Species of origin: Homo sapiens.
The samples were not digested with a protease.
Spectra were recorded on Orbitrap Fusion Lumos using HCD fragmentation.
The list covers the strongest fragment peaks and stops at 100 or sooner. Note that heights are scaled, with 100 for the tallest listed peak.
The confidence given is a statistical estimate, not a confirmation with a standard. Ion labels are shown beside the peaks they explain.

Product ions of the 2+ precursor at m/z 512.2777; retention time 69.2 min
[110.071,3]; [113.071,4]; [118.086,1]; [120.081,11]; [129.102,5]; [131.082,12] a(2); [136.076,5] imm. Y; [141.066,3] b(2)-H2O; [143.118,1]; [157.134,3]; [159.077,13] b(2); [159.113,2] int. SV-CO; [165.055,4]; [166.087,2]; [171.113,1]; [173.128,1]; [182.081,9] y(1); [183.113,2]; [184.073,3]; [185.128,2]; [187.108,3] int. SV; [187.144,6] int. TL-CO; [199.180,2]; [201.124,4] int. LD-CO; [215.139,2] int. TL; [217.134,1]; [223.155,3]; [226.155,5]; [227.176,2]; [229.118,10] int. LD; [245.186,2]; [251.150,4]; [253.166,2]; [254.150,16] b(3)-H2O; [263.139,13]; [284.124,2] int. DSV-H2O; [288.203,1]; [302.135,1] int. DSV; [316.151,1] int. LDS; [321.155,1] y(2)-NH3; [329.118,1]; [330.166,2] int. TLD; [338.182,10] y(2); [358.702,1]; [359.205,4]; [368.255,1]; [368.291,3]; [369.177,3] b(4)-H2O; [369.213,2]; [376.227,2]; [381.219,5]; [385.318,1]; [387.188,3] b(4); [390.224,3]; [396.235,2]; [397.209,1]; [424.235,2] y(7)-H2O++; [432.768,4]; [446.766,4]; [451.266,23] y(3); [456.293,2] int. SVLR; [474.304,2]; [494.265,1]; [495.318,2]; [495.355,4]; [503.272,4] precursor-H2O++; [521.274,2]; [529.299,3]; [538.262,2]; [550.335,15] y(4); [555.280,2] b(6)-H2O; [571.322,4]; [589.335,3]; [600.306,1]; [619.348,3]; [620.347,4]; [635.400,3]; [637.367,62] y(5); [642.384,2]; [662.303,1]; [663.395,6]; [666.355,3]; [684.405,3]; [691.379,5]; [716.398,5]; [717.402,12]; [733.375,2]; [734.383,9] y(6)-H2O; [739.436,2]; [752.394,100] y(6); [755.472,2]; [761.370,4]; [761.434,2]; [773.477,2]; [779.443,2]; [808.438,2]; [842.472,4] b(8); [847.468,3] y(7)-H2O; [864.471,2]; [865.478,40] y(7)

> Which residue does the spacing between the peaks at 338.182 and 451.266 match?
A residue mass of 113.084, that of leucine or isoleucine (L/I), matches the observed gap of 113.084.

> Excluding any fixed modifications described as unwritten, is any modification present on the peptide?
None to report.

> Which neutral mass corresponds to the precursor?
Using (m/z − 1.00728) × 2, the mass is 1022.541 Da.

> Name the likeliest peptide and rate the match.
GTLDSVLRY, 0.99
Looks chimeric with: HLDATKLLL/2 at m/z 512.31, with y(2) at 245.186, b(2) at 251.150, b(5) at 538.262, b(6) at 666.355, y(7) at 773.477, b(7) at 779.443